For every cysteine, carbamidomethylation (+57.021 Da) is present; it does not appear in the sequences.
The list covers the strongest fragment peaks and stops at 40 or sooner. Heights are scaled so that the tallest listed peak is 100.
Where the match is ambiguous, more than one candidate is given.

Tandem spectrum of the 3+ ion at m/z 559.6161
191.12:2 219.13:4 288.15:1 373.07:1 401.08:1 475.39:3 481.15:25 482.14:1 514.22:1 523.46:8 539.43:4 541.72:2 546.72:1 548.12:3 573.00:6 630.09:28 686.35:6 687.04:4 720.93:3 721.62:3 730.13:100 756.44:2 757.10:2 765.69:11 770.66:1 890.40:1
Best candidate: FASINVENVEENRR 99%
Elemental formula: C70H113N23O25; Intensity explained: 82%; Order not fixed by the main ion series: S3-I4, E7-R14
Fragment ions:
ion	m/z
y12^2	730.13
y10^2	630.09
y12-H2O^3	481.15
y13^2	765.69
y8^2	523.46
y9^2	573.00
b2	219.13
y12-H2O^2	720.93

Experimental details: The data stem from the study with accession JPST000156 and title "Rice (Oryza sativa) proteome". The sample comes from Oryza sativa. The sample: material: undifferentiated cultured cells; extract: tryptic digest. Proteolysis was carried out with trypsin. Data were collected on LTQ Orbitrap. Fragments were measured at unit resolution, so match them within 0.5 m/z.